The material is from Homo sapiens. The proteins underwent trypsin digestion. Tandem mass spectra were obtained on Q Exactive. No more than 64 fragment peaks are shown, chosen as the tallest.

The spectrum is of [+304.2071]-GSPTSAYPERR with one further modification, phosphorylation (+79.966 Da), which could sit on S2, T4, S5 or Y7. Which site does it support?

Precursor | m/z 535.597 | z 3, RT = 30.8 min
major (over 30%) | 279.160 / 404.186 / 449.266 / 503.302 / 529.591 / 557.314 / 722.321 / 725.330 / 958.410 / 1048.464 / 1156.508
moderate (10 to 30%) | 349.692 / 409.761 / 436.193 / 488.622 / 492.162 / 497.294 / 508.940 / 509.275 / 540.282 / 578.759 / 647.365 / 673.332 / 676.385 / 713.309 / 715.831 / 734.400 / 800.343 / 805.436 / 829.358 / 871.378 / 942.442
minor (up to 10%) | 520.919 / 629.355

Answer: Y7 ([+304.2071]-GSPTSAY[+79.9663]PERR). When tested against y5 at 800.343, b6 at 805.436 and y6 at 871.378, the placement at Y7 holds and the placement at S5 does not. The ions b6 at 805.436, y6 at 871.378 and y7 at 958.410 fit Y7 and not T4. The fragment evidence, b2 at 449.266, y7 at 958.410 and y9 at 1156.508, agrees with Y7 but not with S2.

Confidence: 99%
Fragment matches: 279.160 y4++ | 449.266 b2 | 1048.464 b7 | 958.410 y7 | 557.314 y4 | 1156.508 y9 | 529.591 p-H2O+++ | 871.378 y6 | 805.436 b6 | 647.365 b4 | 715.831 b10++ | 578.759 y9++ | 800.343 y5 | 734.400 b5 | 540.282 y4-NH3 | 436.193 y6++ | 629.355 b4-H2O